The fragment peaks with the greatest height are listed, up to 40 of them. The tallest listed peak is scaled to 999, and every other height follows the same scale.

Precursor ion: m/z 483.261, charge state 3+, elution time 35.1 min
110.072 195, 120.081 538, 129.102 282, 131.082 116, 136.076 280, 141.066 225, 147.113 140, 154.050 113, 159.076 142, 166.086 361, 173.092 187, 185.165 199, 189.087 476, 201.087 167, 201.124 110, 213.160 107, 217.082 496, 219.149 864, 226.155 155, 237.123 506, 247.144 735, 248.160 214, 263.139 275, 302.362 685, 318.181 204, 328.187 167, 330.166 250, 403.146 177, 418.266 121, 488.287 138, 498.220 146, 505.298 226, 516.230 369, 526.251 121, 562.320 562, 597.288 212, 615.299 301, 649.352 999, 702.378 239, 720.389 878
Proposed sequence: SELVDAIASGSGLTK (confident)
Elemental formula: C61H106N16O24 | Precursor neutral mass: 1446.761 Da
Fragment ions: 129.102 -> y1-H2O, 131.082 -> int AS-CO, 141.066 -> int AS-H2O, 147.113 -> y1, 159.076 -> int AS, 185.165 -> int LV-CO, 189.087 -> a2, 201.124 -> y4-NH3++, 213.160 -> int LV, 217.082 -> b2, 248.160 -> y2, 328.187 -> int LVD, 330.166 -> b3, 418.266 -> y4, 505.298 -> y5, 526.251 -> b5-H2O, 562.320 -> y6, 597.288 -> b6-H2O, 615.299 -> b6, 649.352 -> y7, 702.378 -> y8-H2O, 720.389 -> y8

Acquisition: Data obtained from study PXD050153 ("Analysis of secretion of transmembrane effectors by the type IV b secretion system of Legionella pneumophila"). The specimen is from Legionella pneumophila. Protease: trypsin. Recorded with HCD fragmentation (instrument: Q Exactive).